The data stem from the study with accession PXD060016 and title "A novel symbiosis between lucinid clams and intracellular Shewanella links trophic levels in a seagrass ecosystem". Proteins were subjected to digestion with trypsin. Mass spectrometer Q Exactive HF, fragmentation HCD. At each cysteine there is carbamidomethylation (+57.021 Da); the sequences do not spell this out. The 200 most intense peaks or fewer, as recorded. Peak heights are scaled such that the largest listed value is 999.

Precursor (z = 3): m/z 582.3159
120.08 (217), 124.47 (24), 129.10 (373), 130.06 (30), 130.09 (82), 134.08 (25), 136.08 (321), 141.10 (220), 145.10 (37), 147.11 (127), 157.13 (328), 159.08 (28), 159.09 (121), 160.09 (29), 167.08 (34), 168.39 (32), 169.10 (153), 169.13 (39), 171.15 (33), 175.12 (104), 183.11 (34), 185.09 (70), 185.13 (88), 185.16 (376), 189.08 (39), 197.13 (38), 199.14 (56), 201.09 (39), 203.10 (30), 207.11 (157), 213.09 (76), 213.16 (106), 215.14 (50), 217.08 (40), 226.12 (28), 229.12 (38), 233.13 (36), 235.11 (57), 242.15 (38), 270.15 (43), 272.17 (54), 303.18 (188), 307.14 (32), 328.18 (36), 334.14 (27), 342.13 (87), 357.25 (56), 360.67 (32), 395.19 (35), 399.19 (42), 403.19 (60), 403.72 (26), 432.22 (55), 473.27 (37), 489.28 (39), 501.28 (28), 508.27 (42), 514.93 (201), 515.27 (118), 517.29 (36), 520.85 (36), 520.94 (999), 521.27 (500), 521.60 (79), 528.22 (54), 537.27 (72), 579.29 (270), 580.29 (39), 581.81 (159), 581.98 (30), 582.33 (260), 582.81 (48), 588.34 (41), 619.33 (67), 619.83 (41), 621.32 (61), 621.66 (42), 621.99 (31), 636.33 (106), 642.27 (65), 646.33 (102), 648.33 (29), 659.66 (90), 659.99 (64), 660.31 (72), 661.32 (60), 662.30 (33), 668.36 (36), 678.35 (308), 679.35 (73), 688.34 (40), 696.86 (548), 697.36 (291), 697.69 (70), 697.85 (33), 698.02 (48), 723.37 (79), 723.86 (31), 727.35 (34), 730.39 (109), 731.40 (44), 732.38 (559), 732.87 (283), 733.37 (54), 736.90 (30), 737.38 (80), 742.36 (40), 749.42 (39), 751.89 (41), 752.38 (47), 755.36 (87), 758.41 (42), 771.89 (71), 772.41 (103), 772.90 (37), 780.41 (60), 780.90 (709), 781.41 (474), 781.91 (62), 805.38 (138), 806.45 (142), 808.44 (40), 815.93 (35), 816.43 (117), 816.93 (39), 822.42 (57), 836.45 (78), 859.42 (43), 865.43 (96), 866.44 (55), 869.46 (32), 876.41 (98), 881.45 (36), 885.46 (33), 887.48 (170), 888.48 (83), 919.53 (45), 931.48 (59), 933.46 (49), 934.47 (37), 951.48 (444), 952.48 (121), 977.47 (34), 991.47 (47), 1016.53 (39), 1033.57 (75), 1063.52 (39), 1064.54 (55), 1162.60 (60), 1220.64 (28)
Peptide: AIPATEENLKVFEQR (almost certain, 99%)
Calculated monoisotopic mass: 1743.9155 Da; Precursor mass error: +5.9 ppm; Explained intensity: 45%; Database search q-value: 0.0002; Protein: Large ribosomal subunit protein bL9 (rplI, A0A9E4T5T1); Residues whose order the peaks leave open: A1-I2
Fragment assignments: y1 = 175.12 | y2 = 303.18 | y3 = 432.22 | y4 = 579.29 | y5 = 678.35 | y6 = 806.45 | y6^2+ = 403.72 | y7 = 919.53 | y8 = 1033.57 | y8^2+ = 517.29 | y9 = 1162.60 | y10^2+ = 646.33 | y11^2+ = 696.86 | y12^2+ = 732.38 | y13^2+ = 780.90 | y13^3+ = 520.94 | b2 = 185.13 | y11-NH3^2+ = 688.34 | y12-H2O^2+ = 723.37 | y13-H2O^2+ = 771.89 | a2 = 157.13 | int(PATE) = 399.19 | int(PATEEN) = 642.27 | Imm-F = 120.08 | y13^3+ isotope = 521.27 | y4 isotope = 580.29 | y11^2+ isotope = 697.36 | y12-H2O^2+ isotope = 723.86 | y12^2+ isotope = 732.87 | y12^2+ 2nd isotope = 733.37 | y13^2+ isotope = 781.41 | y13^2+ 2nd isotope = 781.91